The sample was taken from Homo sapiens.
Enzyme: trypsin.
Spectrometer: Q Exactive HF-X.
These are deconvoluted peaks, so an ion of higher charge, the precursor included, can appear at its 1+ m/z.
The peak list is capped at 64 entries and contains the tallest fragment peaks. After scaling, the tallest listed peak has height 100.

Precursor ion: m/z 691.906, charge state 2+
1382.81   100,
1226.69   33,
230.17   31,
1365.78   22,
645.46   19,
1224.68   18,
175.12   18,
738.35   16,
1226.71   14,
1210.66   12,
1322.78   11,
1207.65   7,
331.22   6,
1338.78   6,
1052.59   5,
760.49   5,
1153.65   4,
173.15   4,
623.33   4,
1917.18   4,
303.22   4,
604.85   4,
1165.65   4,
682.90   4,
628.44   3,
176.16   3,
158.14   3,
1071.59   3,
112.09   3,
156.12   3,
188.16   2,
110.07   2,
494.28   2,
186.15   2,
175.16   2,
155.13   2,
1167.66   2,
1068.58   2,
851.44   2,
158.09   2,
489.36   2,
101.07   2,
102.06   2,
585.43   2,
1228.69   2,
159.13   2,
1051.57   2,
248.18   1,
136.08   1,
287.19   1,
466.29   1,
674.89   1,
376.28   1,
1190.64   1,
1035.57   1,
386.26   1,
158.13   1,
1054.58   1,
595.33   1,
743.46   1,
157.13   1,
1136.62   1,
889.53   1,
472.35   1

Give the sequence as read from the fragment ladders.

For precursor m/z 691.906 and charge 2+: neutral mass 1381.797 Da.

Beginning at water plus a proton (19.018), read the y ions from the C-terminus:
y1 175.12: +156.10 = R
y3 645.46: +470.34 = perhaps K(+229.16) + L/I (order unknown)
y4 760.49: +115.03 = D
y5 889.53: +129.04 = E
y6 1052.59: +163.06 = Y
From the final y ion to the whole peptide (MH+): 330.21 = T with the terminal +229.16

b ions read from the N-terminal end; the starting point is a proton (1.007):
b1 331.22: +330.21 = T with the terminal +229.16
b2 494.28: +163.06 = Y
b3 623.33: +129.05 = E
b4 738.35: +115.02 = D
b5 851.44: +113.09 = L/I
What remains between the final b ion and the whole peptide (MH+, less water)? 513.35 = perhaps K(+229.16) + R (order unknown)

Across the two ladders, b 851.44 to the complement of y 175.12: 357.25 = K(+229.16)

The peptide assignment is [+229.1629]-TYEDLK[+229.1629]R, for which the calculated mass is 1381.797 Da. Note that the steps do not separate L from I.

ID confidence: 99%
What each peak is:
175.12  y1
645.46  y3
760.49  y4
889.53  y5
1052.59  y6
331.22  b1
494.28  b2
623.33  b3
738.35  b4
851.44  b5
604.85  b6^2+
158.09  y1-17
628.44  y3-17
743.46  y4-17
1035.57  y6-17
303.22  a1
466.29  a2
595.33  a3
682.90  precursor-18^2+
1382.81  precursor
102.06  immonium E
112.09  immonium R-17
136.08  immonium Y
230.17  whole tag